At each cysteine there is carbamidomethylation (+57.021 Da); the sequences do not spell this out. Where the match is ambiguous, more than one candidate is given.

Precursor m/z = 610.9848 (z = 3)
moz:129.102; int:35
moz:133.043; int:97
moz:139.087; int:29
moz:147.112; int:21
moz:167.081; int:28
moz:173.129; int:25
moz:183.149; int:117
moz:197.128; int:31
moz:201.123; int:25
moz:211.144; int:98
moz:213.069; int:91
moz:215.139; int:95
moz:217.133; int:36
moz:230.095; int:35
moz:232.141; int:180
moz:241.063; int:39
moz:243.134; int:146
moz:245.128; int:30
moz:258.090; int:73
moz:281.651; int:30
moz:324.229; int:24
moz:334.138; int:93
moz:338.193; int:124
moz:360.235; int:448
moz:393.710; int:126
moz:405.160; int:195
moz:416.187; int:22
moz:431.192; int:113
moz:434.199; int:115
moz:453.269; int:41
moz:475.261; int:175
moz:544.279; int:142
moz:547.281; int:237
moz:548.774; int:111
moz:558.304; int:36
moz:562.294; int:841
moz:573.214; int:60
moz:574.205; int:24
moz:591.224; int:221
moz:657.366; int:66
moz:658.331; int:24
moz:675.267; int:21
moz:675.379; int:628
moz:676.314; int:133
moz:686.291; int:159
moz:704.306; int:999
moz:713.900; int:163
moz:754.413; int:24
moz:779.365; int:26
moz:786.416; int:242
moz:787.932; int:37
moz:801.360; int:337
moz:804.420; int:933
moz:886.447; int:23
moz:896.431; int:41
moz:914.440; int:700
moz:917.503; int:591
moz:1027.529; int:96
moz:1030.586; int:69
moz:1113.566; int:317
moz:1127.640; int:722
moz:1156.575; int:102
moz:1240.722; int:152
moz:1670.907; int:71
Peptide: CPFGELPLLEISDGRK
Reliability: very strong
Monoisotopic mass: 1829.9346 Da | Mass error: -1.1 ppm | Intensity explained: 88% | Bond coverage: 13 of 15 | Protein: Glutathione transferase (NEMVEDRAFT_v1g192646, A7SR87) | Observed mass: 1829.933 Da
Fragment ions: 129.102 is y1-18, 133.043 is a1, 147.112 is y1, 173.129 is IS-28 internal, 183.149 is LP-28 internal, 201.123 is IS internal, 211.144 is LP internal, 215.139 is EL-28 internal, 217.133 is PF-28 internal, 230.095 is a2, 243.134 is EL internal, 245.128 is PF internal, 258.090 is b2, 281.651 is y5^2, 324.229 is LPL internal, 334.138 is FGE internal, 338.193 is y6^2, 360.235 is y3, 393.710 is y7-18^2, 405.160 is b3, 416.187 is SDGR internal, 431.192 is PFGE internal, 453.269 is ELPL internal, 475.261 is y4, 544.279 is y5-18, 562.294 is y5, 573.214 is b5-18, 591.224 is b5, 657.366 is y6-18, 675.379 is y6, 676.314 is a6, 686.291 is b6-18, 704.306 is b6, 713.900 is y13^2, 786.416 is y7-18, 801.360 is b7, 804.420 is y7, 886.447 is a8, 896.431 is b8-18, 914.440 is b8, 917.503 is y8, 1027.529 is b9, 1030.586 is y9, 1127.640 is y10, 1156.575 is b10, 1240.722 is y11, 1670.907 is y15

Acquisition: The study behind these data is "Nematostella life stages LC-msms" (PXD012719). The sample is from Nematostella vectensis. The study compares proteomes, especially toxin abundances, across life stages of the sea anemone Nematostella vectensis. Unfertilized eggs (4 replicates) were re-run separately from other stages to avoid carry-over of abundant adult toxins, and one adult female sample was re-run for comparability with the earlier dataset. The sample was digested using trypsin. The instrument used was Q Exactive. The software merged each recognised isotope cluster into one peak at charge 1.